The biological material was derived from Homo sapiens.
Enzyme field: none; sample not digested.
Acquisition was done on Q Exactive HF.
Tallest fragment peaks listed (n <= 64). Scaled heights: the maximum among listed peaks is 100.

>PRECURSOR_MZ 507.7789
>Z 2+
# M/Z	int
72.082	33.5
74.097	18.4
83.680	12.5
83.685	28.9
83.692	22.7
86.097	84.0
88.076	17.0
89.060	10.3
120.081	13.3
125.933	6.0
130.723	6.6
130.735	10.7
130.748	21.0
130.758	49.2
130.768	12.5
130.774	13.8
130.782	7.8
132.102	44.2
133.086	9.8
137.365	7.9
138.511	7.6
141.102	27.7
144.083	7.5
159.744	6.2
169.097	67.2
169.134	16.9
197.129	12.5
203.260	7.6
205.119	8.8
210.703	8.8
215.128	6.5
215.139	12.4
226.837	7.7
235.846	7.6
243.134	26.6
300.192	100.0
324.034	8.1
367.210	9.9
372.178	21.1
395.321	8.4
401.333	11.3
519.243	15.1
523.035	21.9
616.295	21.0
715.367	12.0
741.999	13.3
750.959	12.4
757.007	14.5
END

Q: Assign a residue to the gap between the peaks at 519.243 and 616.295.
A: They sit 97.052 apart, and that matches proline (P) (residue mass 97.053).

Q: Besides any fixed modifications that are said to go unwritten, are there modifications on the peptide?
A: No modifications to list.

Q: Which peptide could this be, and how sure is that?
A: IEEFPVPAL
Match confidence: almost certain, 99%

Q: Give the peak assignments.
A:
m/z 300.192: y3
m/z 86.097: imm L/I
m/z 169.097: internal-PA
m/z 132.102: y1
m/z 72.082: imm V
m/z 141.102: internal-PA-CO
m/z 243.134: b2
m/z 372.178: b3
m/z 616.295: b5
m/z 169.134: internal-PV-CO
m/z 519.243: b4
m/z 120.081: imm F
m/z 197.129: internal-PV
m/z 215.139: a2
m/z 715.367: b6

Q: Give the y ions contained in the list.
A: y1 and y3.

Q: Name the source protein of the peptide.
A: Methylated-DNA--protein-cysteine methyltransferase (MGMT, P16455), residues 76 to 84.

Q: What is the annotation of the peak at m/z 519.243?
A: At m/z 519.243 the ion is b4, which denotes the first 4 residues (IEEF), charge 1+.